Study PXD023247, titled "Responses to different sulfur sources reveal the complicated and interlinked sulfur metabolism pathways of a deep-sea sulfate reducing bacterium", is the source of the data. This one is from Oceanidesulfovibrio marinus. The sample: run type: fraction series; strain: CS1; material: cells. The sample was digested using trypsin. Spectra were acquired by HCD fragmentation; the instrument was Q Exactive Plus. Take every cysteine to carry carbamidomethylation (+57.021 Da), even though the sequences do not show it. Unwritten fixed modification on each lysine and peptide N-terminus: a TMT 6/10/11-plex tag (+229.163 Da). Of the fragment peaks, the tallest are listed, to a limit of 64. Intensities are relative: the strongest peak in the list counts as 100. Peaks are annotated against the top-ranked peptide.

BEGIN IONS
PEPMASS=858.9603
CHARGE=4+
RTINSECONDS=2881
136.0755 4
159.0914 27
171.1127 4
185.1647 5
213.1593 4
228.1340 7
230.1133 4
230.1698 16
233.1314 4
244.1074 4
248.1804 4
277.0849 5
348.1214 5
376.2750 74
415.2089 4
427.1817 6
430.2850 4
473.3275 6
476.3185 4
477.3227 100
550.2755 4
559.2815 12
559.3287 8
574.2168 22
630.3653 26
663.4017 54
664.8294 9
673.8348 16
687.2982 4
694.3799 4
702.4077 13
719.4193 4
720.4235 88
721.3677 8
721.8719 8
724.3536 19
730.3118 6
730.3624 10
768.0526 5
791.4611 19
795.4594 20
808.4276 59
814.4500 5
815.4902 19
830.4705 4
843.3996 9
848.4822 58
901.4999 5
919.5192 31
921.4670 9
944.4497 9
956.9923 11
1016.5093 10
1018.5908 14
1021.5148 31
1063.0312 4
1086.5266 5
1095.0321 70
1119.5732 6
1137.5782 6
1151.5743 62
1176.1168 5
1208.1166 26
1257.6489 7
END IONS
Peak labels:
y2 477.3227
y4 720.4235
y1 376.2750
b18++ 1095.0321
b19++ 1151.5743
b13++ 808.4276
y6 848.4822
y3 663.4017
y7 919.5192
b17++ 1021.5148
W immonium 159.0914
b4 630.3653
b20++ 1208.1166
int PEAEM[Oxidation] 574.2168
y5 791.4611
intact tag 230.1698
y8 1018.5908
y4-H2O 702.4077
b16++ 956.9923
b8 1016.5093
b15++ 921.4670
b3 559.3287
b21++ 1257.6489
int VAG 228.1340
int PEAE 427.1817
int EM[Oxidation] 277.0849
int AEM[Oxidation] 348.1214
b18-NH3++ 1086.5266
int LV-CO 185.1647
b6 814.4500
int LV 213.1593
int VA 171.1127
y6-H2O 830.4705
b2 430.2850
int GW 244.1074
int PEAEM[Oxidation]L 687.2982
int TQ 230.1133
Candidate sequences:
* SIEAPSSDTQTIRPEAEM[Oxidation]LLVAGAGWTK [0.99]
Modified residues: oxidation on M18
Molecular formula: C144[13C]8H248N36[15N]2O49S
Theoretical neutral mass: 3431.8012 Da
Measured neutral mass: 3431.812 Da
Order not shown by the fragments: S1-I2, P5-S6, S7-D8, T9-R13, P14-E15